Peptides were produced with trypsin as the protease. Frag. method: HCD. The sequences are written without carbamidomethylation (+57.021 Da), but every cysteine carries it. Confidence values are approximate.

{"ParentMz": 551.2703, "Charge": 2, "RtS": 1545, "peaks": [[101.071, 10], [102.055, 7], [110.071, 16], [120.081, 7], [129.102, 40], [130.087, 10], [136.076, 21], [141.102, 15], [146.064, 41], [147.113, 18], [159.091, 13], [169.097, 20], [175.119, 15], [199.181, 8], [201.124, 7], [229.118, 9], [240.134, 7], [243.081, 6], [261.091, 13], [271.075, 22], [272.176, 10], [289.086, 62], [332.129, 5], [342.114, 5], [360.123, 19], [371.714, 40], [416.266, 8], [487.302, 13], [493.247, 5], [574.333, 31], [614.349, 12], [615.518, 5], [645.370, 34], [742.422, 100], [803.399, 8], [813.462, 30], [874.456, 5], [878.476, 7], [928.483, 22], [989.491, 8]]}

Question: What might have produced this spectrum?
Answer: (ac)-MDAPASAAAVR, 0.99

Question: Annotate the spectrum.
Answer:
742.422	y_8
289.086	b_2
146.064	a_1
371.714	y_8++
645.370	y_7
574.333	y_6
813.462	y_9
928.483	y_10
271.075	b_2-H2O
169.097	int. AP
360.123	b_3
141.102	int. AP-CO
175.119	y_1
487.302	y_5
261.091	a_2
416.266	y_4
240.134	int. APA
332.129	a_3
342.114	b_3-H2O

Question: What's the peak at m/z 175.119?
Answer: The ion observed at m/z 175.119 is y_1. It represents the last residue (R), charge 1+.